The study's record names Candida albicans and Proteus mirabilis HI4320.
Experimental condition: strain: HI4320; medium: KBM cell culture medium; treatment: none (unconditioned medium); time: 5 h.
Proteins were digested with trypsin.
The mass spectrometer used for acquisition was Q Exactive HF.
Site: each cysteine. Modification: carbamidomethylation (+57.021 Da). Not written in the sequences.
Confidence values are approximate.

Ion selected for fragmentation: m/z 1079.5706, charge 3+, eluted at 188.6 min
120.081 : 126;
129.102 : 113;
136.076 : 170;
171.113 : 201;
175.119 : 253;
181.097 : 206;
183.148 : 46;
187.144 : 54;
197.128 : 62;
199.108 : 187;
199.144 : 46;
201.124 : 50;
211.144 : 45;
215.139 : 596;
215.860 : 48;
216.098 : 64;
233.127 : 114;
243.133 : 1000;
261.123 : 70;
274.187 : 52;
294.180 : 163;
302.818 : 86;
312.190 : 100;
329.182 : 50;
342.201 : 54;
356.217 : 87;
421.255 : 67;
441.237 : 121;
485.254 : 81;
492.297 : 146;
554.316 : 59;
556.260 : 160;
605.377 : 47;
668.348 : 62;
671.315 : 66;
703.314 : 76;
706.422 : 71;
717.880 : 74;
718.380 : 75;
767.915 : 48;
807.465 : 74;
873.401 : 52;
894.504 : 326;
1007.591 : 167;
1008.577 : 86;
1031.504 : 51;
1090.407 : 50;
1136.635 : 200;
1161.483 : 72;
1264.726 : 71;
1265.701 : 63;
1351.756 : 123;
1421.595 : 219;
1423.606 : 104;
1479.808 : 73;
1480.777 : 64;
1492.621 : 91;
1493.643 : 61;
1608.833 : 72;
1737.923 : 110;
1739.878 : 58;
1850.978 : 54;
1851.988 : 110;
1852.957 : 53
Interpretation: LEIPTLEDFSQLLEEQSKEISTTIAFVR (0.99)
Modified residues: none; Calculated mass: 3235.6864 Da; Cleavages seen: 19 of 27; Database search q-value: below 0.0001; Protein match: Pyruvate dehydrogenase E1 component (aceE, B4F0Y8); Position in protein: 475-502; Measured neutral mass: 3235.690 Da
Identified fragments: 120.081: immonium F; 171.113: internal-PT-CO; 175.119: y1+; 181.097: internal-PT-H2O; 183.148: internal-IP-CO; 199.108: internal-PT; 201.124: internal-IS; 211.144: internal-IP; 215.139: a2+; 216.098: internal-SQ; 243.133: b2+; 274.187: y2+; 294.180: internal-IPT-H2O; 312.190: internal-IPT; 329.182: internal-SQL; 356.217: b3+; 421.255: y3+; 441.237: internal-EIPT; 492.297: y4+; 554.316: b5+; 556.260: internal-PTLED; 605.377: y5+; 706.422: y6+; 807.465: y7+; 894.504: y8+; 1007.591: y9+; 1136.635: y10+; 1264.726: y11+; 1351.756: y12+; 1479.808: y13+; 1608.833: y14+; 1737.923: y15+; 1739.878: b15-H2O+; 1850.978: y16+; 1851.988: y16+ isotope
Probably mixed in: KLEEHGALENTIVVVASASESAALQYLAPYAGCAMGEYFR (4+, m/z 1079.78): 485.254: y3+; 671.315: y5+; 1161.483: y10+; 1421.595: y12+